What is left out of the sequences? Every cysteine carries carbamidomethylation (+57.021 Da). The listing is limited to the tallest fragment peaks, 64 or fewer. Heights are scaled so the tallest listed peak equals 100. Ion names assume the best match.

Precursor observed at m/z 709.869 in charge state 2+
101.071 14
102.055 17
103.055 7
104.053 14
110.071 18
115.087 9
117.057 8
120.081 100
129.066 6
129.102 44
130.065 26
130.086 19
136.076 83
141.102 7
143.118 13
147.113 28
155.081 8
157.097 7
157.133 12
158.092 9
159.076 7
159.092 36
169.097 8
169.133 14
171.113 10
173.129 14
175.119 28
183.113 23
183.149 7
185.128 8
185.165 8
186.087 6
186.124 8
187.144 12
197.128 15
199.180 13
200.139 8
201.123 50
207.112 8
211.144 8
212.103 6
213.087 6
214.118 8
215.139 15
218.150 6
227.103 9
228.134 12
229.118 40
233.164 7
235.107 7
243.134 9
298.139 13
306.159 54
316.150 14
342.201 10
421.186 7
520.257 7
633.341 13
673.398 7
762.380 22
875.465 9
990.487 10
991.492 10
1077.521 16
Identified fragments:
- 175.119: y1 +R
- 306.159: y2 +M
- 421.186: y3 +D
- 520.257: y4 +V
- 633.341: y5 +I
- 762.380: y6 +E
- 875.465: y7 +I
- 990.487: y8 +D
- 1077.521: y9 +S
- 229.118: b2 +LD
- 342.201: b3 +L
- 158.092: y1-NH3
- 201.123: a2
- 298.139: DLS-H2O internal
- 316.150: DLS internal
- 102.055: Imm-E
- 104.053: Imm-M
- 991.492: y8 isotope
Best match: LDLSDIEIVDMR
Confidence in the match: very likely, 90%
Mods: none; Chemical formula: C60H103N15O22S; Matched intensity: 33%

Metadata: The peptides result from digestion with trypsin. Acquisition details: instrument Q Exactive, fragmentation HCD.